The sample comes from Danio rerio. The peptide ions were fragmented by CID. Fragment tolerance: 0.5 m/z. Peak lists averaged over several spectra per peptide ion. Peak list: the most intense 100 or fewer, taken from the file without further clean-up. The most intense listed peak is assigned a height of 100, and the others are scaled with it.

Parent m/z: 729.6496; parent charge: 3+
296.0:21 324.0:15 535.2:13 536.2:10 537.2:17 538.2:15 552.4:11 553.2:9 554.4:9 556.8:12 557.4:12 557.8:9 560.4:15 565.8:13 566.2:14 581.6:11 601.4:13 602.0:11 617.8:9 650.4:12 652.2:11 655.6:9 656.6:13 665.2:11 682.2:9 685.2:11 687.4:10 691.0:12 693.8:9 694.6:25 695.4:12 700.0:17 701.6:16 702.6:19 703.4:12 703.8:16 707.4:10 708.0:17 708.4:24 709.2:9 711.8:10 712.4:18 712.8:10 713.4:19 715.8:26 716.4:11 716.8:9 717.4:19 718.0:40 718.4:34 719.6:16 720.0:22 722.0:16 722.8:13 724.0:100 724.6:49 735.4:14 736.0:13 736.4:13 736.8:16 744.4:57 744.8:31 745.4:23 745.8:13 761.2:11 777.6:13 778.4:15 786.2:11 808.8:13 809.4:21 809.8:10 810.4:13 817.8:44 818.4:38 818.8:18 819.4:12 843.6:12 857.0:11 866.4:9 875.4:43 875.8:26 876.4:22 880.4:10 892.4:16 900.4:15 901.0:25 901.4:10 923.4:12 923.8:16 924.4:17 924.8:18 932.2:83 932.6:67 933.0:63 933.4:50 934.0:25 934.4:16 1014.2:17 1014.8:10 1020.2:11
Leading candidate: C(cam)YNDFGTQAHTNQIQSM(ox)R 0.99
Chemical formula: C89H135N29O32S2
Theoretical neutral mass: 2185.9269 Da
Backbone bonds with an ion: 12 of 17
Ions assigned: b2 324.0 | y4 537.2 | y9^2 565.8 | y10^2 601.4 | y5 650.4 | y12^2 715.8 | parent-H2O^3 724.0 | y13^2 744.4 | y6 778.4 | y14^2 817.8 | y15^2 875.4 | y7 892.4 | y16^2 932.2 | y17^2 1014.2